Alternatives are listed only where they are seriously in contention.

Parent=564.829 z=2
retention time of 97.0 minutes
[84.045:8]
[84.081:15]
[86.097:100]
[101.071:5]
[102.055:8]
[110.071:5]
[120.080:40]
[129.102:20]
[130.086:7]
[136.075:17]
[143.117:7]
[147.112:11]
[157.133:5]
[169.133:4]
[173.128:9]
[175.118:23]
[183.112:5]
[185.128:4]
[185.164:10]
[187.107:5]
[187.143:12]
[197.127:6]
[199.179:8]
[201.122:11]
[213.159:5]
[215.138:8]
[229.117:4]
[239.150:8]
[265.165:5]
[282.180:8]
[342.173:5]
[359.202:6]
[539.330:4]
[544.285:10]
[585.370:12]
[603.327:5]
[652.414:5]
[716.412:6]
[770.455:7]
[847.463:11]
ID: [Delta:H(2)C(2)]-VRFDILPSR
Probability correct: 80%
Peaks accounted for: 86.097 is immonium L/I, 120.080 is immonium F, 175.118 is y(1), 201.122 is internal DI-CO, 229.117 is internal DI, 265.165 is b(2)-NH3, 342.173 is y(3)-NH3, 359.202 is y(3), 544.285 is b(4), 585.370 is y(5), 770.455 is b(6), 847.463 is y(7)

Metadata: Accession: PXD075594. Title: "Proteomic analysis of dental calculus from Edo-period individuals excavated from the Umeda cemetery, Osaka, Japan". This one is from Homo sapiens. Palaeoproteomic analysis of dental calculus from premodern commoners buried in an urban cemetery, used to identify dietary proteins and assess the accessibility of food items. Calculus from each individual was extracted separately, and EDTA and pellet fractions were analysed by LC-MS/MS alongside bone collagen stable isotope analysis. Recorded for this sample: material: dental calculus (archaeological). The proteins had been digested by trypsin. Setup: Q Exactive Plus, HCD.